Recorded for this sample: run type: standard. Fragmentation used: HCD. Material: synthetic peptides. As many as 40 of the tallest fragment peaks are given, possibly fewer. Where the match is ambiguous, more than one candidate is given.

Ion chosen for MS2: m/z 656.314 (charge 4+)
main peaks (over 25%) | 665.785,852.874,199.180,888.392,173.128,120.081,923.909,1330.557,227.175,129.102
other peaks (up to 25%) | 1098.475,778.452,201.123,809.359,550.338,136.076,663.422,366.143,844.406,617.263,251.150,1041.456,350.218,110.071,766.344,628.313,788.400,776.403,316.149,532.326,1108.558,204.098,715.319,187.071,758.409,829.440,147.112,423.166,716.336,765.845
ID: ILTVDSFAASSTVPHC[Carbamidomethyl]EQSC[Carbamidomethyl]REK
Certainty: high
Bond coverage: 11 of 22
Peaks accounted for: imm H = 110.07; imm F = 120.08; y1-H2O = 129.10; y1 = 147.11; TV-CO internal = 173.13; a2 = 199.18; TV internal = 201.12; b2 = 227.18; TVD internal = 316.15; y9++ = 617.26; y10++ = 665.79; y11++ = 715.32; b7-H2O = 758.41; y12++ = 765.85; y12++ iso1 = 766.34; y13++ = 809.36; b8-H2O = 829.44; y14++ = 852.87; y15++ = 888.39; y16++ = 923.91; y19++ = 1098.48; y10 = 1330.56